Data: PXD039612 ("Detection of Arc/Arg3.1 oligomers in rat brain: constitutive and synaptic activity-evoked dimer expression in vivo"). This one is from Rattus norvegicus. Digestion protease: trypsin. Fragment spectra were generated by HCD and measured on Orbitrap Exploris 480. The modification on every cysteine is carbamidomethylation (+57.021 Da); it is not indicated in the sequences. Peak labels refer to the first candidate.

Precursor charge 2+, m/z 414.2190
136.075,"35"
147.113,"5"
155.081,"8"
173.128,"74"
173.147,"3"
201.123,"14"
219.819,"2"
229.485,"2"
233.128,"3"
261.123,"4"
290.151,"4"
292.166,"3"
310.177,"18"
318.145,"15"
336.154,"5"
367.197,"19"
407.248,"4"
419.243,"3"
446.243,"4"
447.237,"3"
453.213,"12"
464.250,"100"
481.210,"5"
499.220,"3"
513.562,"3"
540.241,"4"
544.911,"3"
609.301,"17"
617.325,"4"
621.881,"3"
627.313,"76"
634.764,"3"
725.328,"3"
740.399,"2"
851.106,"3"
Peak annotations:
| m/z | ion |
|---|---|
| 147.113 | y1 |
| 310.177 | y2 |
| 367.197 | y3 |
| 464.250 | y4 |
| 627.313 | y5 |
| 740.399 | y6 |
| 201.123 | b2 |
| 292.166 | y2-H2O |
| 446.243 | y4-H2O |
| 173.128 | a2 |
| 155.081 | internal PG |
| 233.128 | internal YP-CO |
| 261.123 | internal YP |
| 318.145 | internal YPG |
| 481.210 | internal YPGY |
| 136.075 | imm. Y |
Candidate peptides:
  SLYPGYK | 99%
Modifications: none
Matched intensity: 83%
Bond coverage: 6 of 6
From protein: Guanine deaminase (Gda, Q9WTT6)
Location: 253-259
Observed mass: 826.423 Da